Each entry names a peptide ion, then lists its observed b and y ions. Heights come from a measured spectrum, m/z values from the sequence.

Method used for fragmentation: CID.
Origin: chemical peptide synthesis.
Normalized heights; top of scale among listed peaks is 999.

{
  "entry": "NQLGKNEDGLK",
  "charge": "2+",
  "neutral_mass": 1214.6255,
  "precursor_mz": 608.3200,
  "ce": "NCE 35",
  "ions": [[243.109,290,"b2"],[260.197,20,"y2"],[317.218,490,"y3"],[338.169,40,"y6 2+"],[356.193,230,"b3"],[413.214,60,"b4"],[430.727,10,"y8 2+"],[432.245,140,"y4"],[487.269,120,"y9 2+"],[535.267,30,"b10 2+"],[541.309,30,"b5"],[551.299,150,"y10 2+"],[561.288,60,"y5"],[655.352,10,"b6"],[675.331,290,"y6"],[784.395,120,"b7"],[803.426,150,"y7"],[860.447,999,"y8"],[899.422,649,"b8"],[956.443,90,"b9"],[973.531,809,"y9"],[1069.527,200,"b10"]]
}

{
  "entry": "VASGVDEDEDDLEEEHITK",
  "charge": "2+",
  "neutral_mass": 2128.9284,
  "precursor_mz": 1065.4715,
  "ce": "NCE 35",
  "ions": [[315.166,10,"b4"],[361.245,40,"y3"],[414.235,60,"b5"],[498.303,170,"y4"],[529.262,70,"b6"],[627.346,150,"y5"],[658.304,40,"b7"],[736.823,10,"y12 2+"],[756.389,340,"y6"],[773.331,110,"b8"],[801.344,50,"y13 2+"],[858.858,150,"y14 2+"],[885.431,480,"y7"],[902.374,70,"b9"],[908.392,60,"y15 2+"],[936.903,290,"y16 2+"],[941.895,50,"b17 2+"],[980.419,999,"y17 2+"],[992.419,70,"b18 2+"],[998.515,480,"y8"],[1015.937,170,"y18 2+"],[1017.401,170,"b10"],[1113.542,410,"y9"],[1132.428,210,"b11"],[1228.569,410,"y10"],[1245.512,70,"b12"],[1357.612,420,"y11"],[1374.554,90,"b13"],[1472.639,500,"y12"],[1503.597,70,"b14"],[1601.681,370,"y13"],[1632.640,90,"b15"],[1716.708,599,"y14"],[1769.698,150,"b16"],[1815.777,40,"y15"],[1872.798,20,"y16"],[1882.782,210,"b17"],[1959.830,30,"y17"],[1983.830,30,"b18"]]
}

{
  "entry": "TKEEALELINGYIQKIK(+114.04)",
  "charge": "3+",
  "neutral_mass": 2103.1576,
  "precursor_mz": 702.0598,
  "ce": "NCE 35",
  "ions": [[230.150,50,"b2"],[244.621,30,"b4 2+"],[261.156,280,"y1"],[315.700,30,"y4 2+"],[336.682,20,"b6 2+"],[359.193,30,"b3"],[372.242,80,"y5 2+"],[374.240,160,"y2"],[401.203,10,"b7 2+"],[453.774,70,"y6 2+"],[457.745,80,"b8 2+"],[482.285,60,"y7 2+"],[488.235,30,"b4"],[502.335,310,"y3"],[514.287,80,"b9 2+"],[539.306,180,"y8 2+"],[559.272,110,"b5"],[571.309,110,"b10 2+"],[595.848,120,"y9 2+"],[599.819,80,"b11 2+"],[630.393,559,"y4"],[652.390,130,"y10 2+"],[672.356,380,"b6"],[681.351,290,"b12 2+"],[716.912,50,"y11 2+"],[737.893,140,"b13 2+"],[743.477,549,"y5"],[773.454,80,"y12 2+"],[801.399,190,"b7"],[808.972,90,"y13 2+"],[865.970,350,"b15 2+"],[873.493,40,"y14 2+"],[906.541,140,"y6"],[914.483,320,"b8"],[922.512,999,"b16 2+"],[938.015,180,"y15 2+"],[963.562,180,"y7"],[1002.062,20,"y16 2+"],[1027.567,200,"b9"],[1077.605,190,"y8"],[1141.610,70,"b10"],[1198.631,40,"b11"],[1361.695,50,"b12"],[1474.779,30,"b13"],[1616.937,10,"y13"]]
}

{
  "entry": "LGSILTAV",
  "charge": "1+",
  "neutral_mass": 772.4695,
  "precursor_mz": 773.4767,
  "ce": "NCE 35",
  "ions": [[371.229,95,"b4"],[403.255,95,"y4"],[484.313,254,"b5"],[516.339,32,"y5"],[585.361,270,"b6"],[603.371,32,"y6"],[656.398,999,"b7"]]
}

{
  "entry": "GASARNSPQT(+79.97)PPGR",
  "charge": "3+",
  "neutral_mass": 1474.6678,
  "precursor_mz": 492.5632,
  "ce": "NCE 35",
  "ions": [[175.119,20,"y1"],[213.627,60,"y4 2+"],[216.098,10,"b3"],[279.143,10,"b6 2+"],[304.134,20,"y5 2+"],[322.659,20,"b7 2+"],[329.193,40,"y3"],[368.163,30,"y6 2+"],[371.186,40,"b8 2+"],[416.689,280,"y7 2+"],[426.246,460,"y4"],[435.215,70,"b9 2+"],[443.236,60,"b5"],[460.205,999,"y8 2+"],[517.227,40,"y9 2+"],[525.722,80,"b10 2+"],[557.279,50,"b6"],[574.248,20,"b11 2+"],[595.277,80,"y10 2+"],[607.260,70,"y5"],[622.775,20,"b12 2+"],[630.796,100,"y11 2+"],[644.311,130,"b7"],[651.285,30,"b13 2+"],[674.312,380,"y12 2+"],[735.319,20,"y6"],[832.371,20,"y7"],[869.422,20,"b9"]]
}

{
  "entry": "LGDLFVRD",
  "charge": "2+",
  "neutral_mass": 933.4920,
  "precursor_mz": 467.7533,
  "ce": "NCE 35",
  "ions": [[171.113,125,"b2"],[286.140,562,"b3"],[290.146,354,"y2"],[382.701,62,"y6 2+"],[389.214,999,"y3"],[399.224,395,"b4"],[401.235,395,"b7 2+"],[411.211,104,"y7 2+"],[536.283,978,"y4"],[546.292,291,"b5"],[645.361,146,"b6"],[649.367,187,"y5"],[764.394,208,"y6"],[801.462,83,"b7"],[821.415,312,"y7"]]
}

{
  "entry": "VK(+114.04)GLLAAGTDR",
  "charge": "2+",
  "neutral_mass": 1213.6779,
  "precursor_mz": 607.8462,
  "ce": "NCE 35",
  "ions": [[175.119,10,"y1"],[290.146,10,"y2"],[342.214,140,"b2"],[391.194,20,"y3"],[399.235,40,"b3"],[448.215,190,"y4"],[512.319,110,"b4"],[519.252,210,"y5"],[520.790,40,"b10 2+"],[558.312,260,"y10 2+"],[590.289,400,"y6"],[625.403,140,"b5"],[696.440,130,"b6"],[703.373,310,"y7"],[767.477,110,"b7"],[816.457,100,"y8"],[824.499,20,"b8"],[873.479,999,"y9"],[925.547,10,"b9"],[1040.573,30,"b10"]]
}

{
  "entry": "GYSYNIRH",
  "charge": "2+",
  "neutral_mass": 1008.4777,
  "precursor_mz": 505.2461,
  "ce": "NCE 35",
  "ions": [[156.077,160,"y1"],[221.092,120,"b2"],[270.156,20,"y4 2+"],[308.124,140,"b3"],[312.178,260,"y2"],[351.688,80,"y5 2+"],[395.204,999,"y6 2+"],[425.262,220,"y3"],[427.711,50,"b7 2+"],[471.187,10,"b4"],[476.735,100,"y7 2+"],[539.305,390,"y4"],[585.230,40,"b5"],[698.314,50,"b6"],[702.368,440,"y5"],[789.400,529,"y6"],[854.416,500,"b7"]]
}

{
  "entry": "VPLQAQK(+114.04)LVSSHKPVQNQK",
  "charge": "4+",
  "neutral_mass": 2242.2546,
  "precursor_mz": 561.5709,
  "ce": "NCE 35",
  "ions": [[197.128,20,"b2"],[310.213,20,"b3"],[355.865,80,"y9 3+"],[357.201,100,"y6 2+"],[384.876,10,"y10 3+"],[389.214,10,"y3"],[417.898,50,"y11 3+"],[421.248,40,"y7 2+"],[438.271,50,"b4"],[440.256,90,"b7 2+"],[455.593,90,"y12 3+"],[489.778,40,"y8 2+"],[496.798,60,"b8 2+"],[509.308,60,"b5"],[510.963,80,"b13 3+"],[517.273,40,"y4"],[533.294,210,"y9 2+"],[543.314,100,"b14 3+"],[546.332,90,"b9 2+"],[576.810,400,"y10 2+"],[578.992,20,"y14 3+"],[589.848,10,"b10 2+"],[602.671,90,"y15 3+"],[616.341,20,"y5"],[619.023,40,"b16 3+"],[626.344,589,"y11 2+"],[633.364,10,"b11 2+"],[637.367,80,"b6"],[645.357,90,"y16 3+"],[657.037,30,"b17 3+"],[682.886,809,"y12 2+"],[699.724,30,"b18 3+"],[701.894,30,"b12 2+"],[713.394,210,"y6"],[715.403,999,"y18 3+"],[765.941,50,"b13 2+"],[803.955,40,"y13 2+"],[814.468,10,"b14 2+"],[841.489,20,"y7"],[879.505,30,"b7"],[903.503,30,"y15 2+"],[967.532,10,"y16 2+"],[992.589,10,"b8"]]
}

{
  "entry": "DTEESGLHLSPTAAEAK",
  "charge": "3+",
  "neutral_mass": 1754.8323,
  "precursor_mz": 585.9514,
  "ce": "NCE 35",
  "ions": [[217.082,91,"b2"],[218.150,30,"y2"],[344.187,121,"y7 2+"],[346.124,45,"b3"],[418.230,15,"y4"],[435.185,30,"b8 2+"],[475.167,61,"b4"],[512.775,91,"y10 2+"],[535.243,227,"b10 2+"],[562.199,45,"b5"],[569.317,45,"y11 2+"],[597.828,121,"y12 2+"],[641.344,303,"y13 2+"],[687.367,242,"y7"],[705.865,545,"y14 2+"],[770.386,999,"y15 2+"],[774.399,45,"y8"],[887.483,15,"y9"],[1069.480,30,"b10"]]
}

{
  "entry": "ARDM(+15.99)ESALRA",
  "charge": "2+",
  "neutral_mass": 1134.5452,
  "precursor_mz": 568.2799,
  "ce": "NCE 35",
  "ions": [[228.146,100,"b2"],[246.156,90,"y2"],[343.172,330,"b3"],[359.240,40,"y3"],[430.277,80,"y4"],[445.705,40,"b8 2+"],[454.711,20,"y8 2+"],[490.208,50,"b4"],[517.309,440,"y5"],[523.756,539,"b9 2+"],[532.761,999,"y9 2+"],[619.250,190,"b5"],[646.352,70,"y6"],[706.282,30,"b6"],[777.320,120,"b7"],[793.387,170,"y7"],[890.404,160,"b8"],[908.414,150,"y8"]]
}

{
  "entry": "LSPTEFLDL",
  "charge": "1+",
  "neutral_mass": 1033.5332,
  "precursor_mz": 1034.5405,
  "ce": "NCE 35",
  "ions": [[360.213,10,"y3"],[507.281,20,"y4"],[528.266,60,"b5"],[636.324,30,"y5"],[675.335,320,"b6"],[788.419,509,"b7"],[834.424,999,"y7"],[903.446,579,"b8"],[921.456,40,"y8"]]
}

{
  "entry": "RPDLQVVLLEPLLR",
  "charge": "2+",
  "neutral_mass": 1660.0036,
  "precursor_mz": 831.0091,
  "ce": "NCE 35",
  "ions": [[254.161,90,"b2"],[288.203,30,"y2"],[369.188,310,"b3"],[401.287,40,"y3"],[404.737,20,"b7 2+"],[427.279,20,"y7 2+"],[461.279,50,"b8 2+"],[482.272,50,"b4"],[498.340,819,"y4"],[517.821,20,"b9 2+"],[526.347,20,"y9 2+"],[582.343,50,"b10 2+"],[610.331,90,"b5"],[627.382,50,"y5"],[630.869,60,"b11 2+"],[687.411,90,"b12 2+"],[709.399,90,"b6"],[740.466,100,"y6"],[752.958,20,"y13 2+"],[808.468,320,"b7"],[853.551,60,"y7"],[921.552,100,"b8"],[952.619,90,"y8"],[1034.636,180,"b9"],[1051.687,100,"y9"],[1163.678,999,"b10"],[1179.746,140,"y10"],[1260.731,10,"b11"],[1292.830,859,"y11"],[1373.815,70,"b12"],[1407.857,320,"y12"],[1486.899,200,"b13"],[1504.910,110,"y13"]]
}